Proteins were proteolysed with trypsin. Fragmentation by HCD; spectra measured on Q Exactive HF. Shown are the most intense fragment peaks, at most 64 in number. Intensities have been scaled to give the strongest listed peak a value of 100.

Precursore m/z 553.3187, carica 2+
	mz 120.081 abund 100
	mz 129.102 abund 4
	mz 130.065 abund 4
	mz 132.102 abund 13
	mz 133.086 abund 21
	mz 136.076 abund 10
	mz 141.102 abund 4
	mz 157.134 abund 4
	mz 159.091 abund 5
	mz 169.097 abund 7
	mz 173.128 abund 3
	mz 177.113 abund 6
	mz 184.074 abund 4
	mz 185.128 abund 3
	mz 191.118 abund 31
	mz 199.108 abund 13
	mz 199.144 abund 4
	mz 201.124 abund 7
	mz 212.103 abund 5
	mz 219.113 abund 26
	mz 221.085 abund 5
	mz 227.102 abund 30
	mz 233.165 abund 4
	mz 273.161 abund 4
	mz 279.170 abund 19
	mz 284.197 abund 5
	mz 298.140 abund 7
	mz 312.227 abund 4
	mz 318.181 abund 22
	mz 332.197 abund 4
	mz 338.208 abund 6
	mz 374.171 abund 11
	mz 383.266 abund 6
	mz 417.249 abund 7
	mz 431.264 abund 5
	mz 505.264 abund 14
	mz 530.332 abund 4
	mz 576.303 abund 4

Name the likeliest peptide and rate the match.
AFVVLAPEFL
Chance of being right: 99%

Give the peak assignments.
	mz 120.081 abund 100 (imm F)
	mz 129.102 abund 4 (unknown)
	mz 130.065 abund 4 (unknown)
	mz 132.102 abund 13 (y_1)
	mz 133.086 abund 21 (unknown)
	mz 136.076 abund 10 (unknown)
	mz 141.102 abund 4 (int AP-28)
	mz 157.134 abund 4 (int LA-28)
	mz 159.091 abund 5 (unknown)
	mz 169.097 abund 7 (int AP)
	mz 173.128 abund 3 (unknown)
	mz 177.113 abund 6 (unknown)
	mz 184.074 abund 4 (unknown)
	mz 185.128 abund 3 (int LA)
	mz 191.118 abund 31 (a_2)
	mz 199.108 abund 13 (int PE-28)
	mz 199.144 abund 4 (int VV)
	mz 201.124 abund 7 (unknown)
	mz 212.103 abund 5 (unknown)
	mz 219.113 abund 26 (b_2)
	mz 221.085 abund 5 (unknown)
	mz 227.102 abund 30 (int PE)
	mz 233.165 abund 4 (unknown)
	mz 273.161 abund 4 (unknown)
	mz 279.170 abund 19 (y_2)
	mz 284.197 abund 5 (int VLA)
	mz 298.140 abund 7 (int APE)
	mz 312.227 abund 4 (int VVL)
	mz 318.181 abund 22 (b_3)
	mz 332.197 abund 4 (unknown)
	mz 338.208 abund 6 (unknown)
	mz 374.171 abund 11 (int PEF)
	mz 383.266 abund 6 (int VVLA)
	mz 417.249 abund 7 (b_4)
	mz 431.264 abund 5 (unknown)
	mz 505.264 abund 14 (y_4)
	mz 530.332 abund 4 (b_5)
	mz 576.303 abund 4 (y_5)

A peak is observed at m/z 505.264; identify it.
Ion: y_4. m/z: 505.264. Corresponds to the last 4 residues (PEFL), charge 1+.

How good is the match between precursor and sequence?
The theoretical m/z is 553.3182, which gives an error of +0.8 ppm.